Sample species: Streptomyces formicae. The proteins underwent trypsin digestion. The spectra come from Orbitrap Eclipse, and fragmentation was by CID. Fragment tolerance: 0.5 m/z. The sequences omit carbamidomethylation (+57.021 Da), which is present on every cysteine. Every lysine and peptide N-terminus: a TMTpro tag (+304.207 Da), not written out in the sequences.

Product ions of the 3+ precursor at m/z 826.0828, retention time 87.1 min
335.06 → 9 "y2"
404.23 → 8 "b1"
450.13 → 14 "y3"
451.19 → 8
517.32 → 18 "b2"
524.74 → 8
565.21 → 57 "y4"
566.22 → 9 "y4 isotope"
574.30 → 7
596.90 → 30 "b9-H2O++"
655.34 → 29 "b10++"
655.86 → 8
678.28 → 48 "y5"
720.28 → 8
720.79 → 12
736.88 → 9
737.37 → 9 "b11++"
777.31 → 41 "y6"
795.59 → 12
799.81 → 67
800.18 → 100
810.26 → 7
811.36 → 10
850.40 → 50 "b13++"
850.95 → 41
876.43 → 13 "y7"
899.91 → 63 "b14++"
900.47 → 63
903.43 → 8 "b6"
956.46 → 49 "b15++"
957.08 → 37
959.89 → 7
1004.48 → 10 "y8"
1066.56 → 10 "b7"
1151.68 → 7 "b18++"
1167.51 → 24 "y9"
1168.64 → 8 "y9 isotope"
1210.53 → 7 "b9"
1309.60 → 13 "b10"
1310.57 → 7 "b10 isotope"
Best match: VLPDSSYSGVYQVVLDDCR
How sure: almost certain
Next best: -
PTMs: only the fixed ones | Formula: C102[13C]7H171N25[15N]2O36S | Bonds covered: 14 of 18 | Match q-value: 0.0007 | Protein match: Isocitrate dehydrogenase [NADP] (KY5_1371c, A0A291Q3V9) | Position in protein: 374-392 | Protein's organism: Streptomyces formicae | Peptide ends: one end was not made by the enzyme | Order taken from the database: P3-S6, S8-G9